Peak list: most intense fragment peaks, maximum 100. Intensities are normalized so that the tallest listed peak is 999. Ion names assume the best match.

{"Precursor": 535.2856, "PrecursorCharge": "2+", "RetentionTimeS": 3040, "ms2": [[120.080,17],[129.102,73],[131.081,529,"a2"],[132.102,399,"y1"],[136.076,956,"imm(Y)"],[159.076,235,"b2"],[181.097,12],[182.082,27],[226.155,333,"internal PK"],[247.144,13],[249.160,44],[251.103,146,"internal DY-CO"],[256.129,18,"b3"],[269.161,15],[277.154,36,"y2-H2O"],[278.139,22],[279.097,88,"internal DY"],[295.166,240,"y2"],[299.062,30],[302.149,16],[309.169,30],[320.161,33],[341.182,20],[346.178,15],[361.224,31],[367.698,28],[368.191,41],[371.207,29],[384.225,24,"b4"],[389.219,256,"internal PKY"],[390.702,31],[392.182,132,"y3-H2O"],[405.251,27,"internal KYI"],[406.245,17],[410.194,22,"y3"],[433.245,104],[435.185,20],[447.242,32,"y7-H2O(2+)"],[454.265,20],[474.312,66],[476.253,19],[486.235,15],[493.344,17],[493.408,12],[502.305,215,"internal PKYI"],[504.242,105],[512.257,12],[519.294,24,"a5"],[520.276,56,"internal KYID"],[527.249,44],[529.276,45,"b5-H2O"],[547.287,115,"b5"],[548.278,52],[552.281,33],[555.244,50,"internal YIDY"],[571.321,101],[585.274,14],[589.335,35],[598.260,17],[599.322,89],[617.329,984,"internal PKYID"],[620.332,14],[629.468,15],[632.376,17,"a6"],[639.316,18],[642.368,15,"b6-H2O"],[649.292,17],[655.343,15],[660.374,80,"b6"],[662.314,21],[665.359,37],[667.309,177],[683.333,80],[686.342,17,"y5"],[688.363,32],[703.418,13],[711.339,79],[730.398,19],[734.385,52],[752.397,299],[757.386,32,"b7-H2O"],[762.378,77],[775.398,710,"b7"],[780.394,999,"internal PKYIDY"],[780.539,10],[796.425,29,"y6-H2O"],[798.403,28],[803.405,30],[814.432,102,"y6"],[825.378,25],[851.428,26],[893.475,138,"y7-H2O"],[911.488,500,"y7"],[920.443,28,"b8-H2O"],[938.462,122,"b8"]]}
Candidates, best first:
- SAPKYIDYL - high, 99%
Modifications: none
Molecular formula: C51H76N10O15
Calculated mass: 1068.5492 Da
Precursor mass error: +7.0 ppm
Matched intensity: 76%
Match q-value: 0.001
Order not shown by the fragments: S1-A2

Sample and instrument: Sampled organism(s): Homo sapiens. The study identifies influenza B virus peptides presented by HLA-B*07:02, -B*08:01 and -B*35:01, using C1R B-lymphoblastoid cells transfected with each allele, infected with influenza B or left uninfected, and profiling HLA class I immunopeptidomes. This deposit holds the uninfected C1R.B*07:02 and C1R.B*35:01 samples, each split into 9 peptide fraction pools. No protease step here; the peptides were measured undigested. Spectra were acquired on Q Exactive.